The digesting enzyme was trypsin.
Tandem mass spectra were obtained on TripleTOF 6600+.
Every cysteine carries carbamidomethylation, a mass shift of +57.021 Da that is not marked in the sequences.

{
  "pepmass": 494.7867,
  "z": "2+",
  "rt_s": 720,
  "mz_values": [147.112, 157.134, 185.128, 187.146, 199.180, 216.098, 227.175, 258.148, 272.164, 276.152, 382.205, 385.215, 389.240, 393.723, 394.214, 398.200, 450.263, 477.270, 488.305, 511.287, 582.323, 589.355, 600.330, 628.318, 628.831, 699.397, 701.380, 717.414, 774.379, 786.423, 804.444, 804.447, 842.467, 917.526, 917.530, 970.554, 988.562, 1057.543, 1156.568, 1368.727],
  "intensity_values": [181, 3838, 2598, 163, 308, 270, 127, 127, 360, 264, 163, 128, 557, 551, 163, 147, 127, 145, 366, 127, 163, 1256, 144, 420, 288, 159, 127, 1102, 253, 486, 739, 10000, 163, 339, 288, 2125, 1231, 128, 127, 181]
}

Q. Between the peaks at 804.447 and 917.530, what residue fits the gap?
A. The gap comes to 113.083. The residue that fits is leucine or isoleucine (L/I), residue mass 113.084.

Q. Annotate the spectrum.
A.
147.112  y1
276.152  y2
389.240  y3
488.305  y4
589.355  y5
717.414  y6
804.447  y7
917.530  y8
185.128  b2
272.164  b3
600.330  b6
842.467  b8
258.148  y2-H2O
699.397  y6-H2O
786.423  y7-H2O
393.723  y7-H2O 2+
394.214  y7-NH3 2+
450.263  y8-H2O 2+
382.205  b4-H2O
582.323  b6-H2O
157.134  a2
988.562  precursor
216.098  SQ internal

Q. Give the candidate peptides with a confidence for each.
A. ALSQTVLEK, near certain

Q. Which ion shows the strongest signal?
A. Peak m/z 804.447 -> y7: the last 7 residues (SQTVLEK), charge 1+.

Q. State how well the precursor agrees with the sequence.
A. The mass error is -1.2 ppm, as the calculated m/z is 494.7873.